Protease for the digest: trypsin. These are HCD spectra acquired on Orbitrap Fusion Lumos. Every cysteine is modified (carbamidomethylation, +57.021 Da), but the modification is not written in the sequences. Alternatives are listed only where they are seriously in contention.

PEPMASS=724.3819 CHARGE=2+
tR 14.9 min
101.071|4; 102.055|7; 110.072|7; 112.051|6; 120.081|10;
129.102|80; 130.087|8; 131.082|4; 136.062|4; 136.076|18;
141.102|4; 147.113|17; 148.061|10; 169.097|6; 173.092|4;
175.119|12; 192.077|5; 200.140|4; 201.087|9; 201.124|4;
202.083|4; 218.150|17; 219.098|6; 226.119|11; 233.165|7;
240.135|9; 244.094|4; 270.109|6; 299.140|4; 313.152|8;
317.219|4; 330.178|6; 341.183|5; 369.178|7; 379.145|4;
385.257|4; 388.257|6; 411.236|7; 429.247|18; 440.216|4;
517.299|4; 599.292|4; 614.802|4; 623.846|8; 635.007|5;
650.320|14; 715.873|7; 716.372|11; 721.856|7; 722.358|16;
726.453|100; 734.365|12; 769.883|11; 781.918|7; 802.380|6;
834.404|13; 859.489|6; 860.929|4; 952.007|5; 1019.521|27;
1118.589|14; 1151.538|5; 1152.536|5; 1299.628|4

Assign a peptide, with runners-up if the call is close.
SNKVCTLQEAVAK
How sure: firm

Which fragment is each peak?
147.113 is y1+, 218.150 is y2+, 317.219 is y3+, 388.257 is y4+, 517.299 is y5+, 859.489 is y8+, 1019.521 is y9+, 1118.589 is y10+, 623.846 is y11++, 202.083 is b2+, 330.178 is b3+, 429.247 is b4+, 129.102 is y1-H2O+, 130.087 is y1-NH3+, 200.140 is y2-H2O+, 201.124 is y2-NH3+, 313.152 is b3-NH3+, 411.236 is b4-H2O+, 715.873 is precursor-NH3++, 101.071 is immonium Q, 102.055 is immonium E, 716.372 is precursor-NH3++ iso1